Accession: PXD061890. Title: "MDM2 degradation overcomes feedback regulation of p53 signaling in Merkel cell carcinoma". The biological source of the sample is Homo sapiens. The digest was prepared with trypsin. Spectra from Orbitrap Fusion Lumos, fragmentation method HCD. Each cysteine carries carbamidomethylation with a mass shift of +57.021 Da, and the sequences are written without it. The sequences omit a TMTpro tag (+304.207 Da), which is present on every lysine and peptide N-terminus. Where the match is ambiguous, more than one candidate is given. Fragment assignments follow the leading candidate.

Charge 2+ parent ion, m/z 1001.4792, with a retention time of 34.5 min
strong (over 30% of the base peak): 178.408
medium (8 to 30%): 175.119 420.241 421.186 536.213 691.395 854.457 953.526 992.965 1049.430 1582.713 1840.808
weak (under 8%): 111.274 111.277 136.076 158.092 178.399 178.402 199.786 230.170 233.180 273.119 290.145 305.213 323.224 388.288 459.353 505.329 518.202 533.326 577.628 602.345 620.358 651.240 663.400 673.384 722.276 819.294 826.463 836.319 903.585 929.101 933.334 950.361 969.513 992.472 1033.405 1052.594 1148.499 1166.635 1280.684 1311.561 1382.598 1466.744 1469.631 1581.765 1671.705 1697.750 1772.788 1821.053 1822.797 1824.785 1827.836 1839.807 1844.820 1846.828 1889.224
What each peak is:
y1 +R: 175.12
y2 +D: 290.15
y3 +M: 421.19
y4 +D: 536.21
y5 +D: 651.24
y6 +A: 722.28
y7 +N: 836.32
y8 +N: 950.36
y9 +V: 1049.43
y10 +V: 1148.50
y11 +Y: 1311.56
y12 +A: 1382.60
y13 +S: 1469.63
y14 +L: 1582.71
b1 +D: 420.24
b2 +L: 533.33
b3 +S: 620.36
b4 +A: 691.40
b5 +Y: 854.46
b6 +V: 953.53
b7 +V: 1052.59
b8 +N: 1166.64
b9 +N: 1280.68
b11 +AD: 1466.74
b12 +D: 1581.77
b14 +MD: 1827.84
y1-NH3: 158.09
y2-NH3: 273.12
y4-H2O: 518.20
y7-NH3: 819.29
y8-NH3: 933.33
b3-H2O: 602.35
b4-H2O: 673.38
a2: 505.33
a4: 663.40
a5: 826.46
precursor-H2O^2+: 992.47
precursor-NH3^2+: 992.97
immonium Y: 136.08
tag ion: 305.21
Peptide call: DLSAYVVNNADDMDR, 99%
PTMs: only the fixed ones
Chemical formula: C77[13C]7H133N21[15N]2O31S
Calculated mass: 2000.9434 Da
Mass error: +0.2 ppm
Backbone bonds with an ion: 14 of 14
Source protein: Kinesin-like protein KIF3A (KIF3A, Q9Y496)
Location: 183-197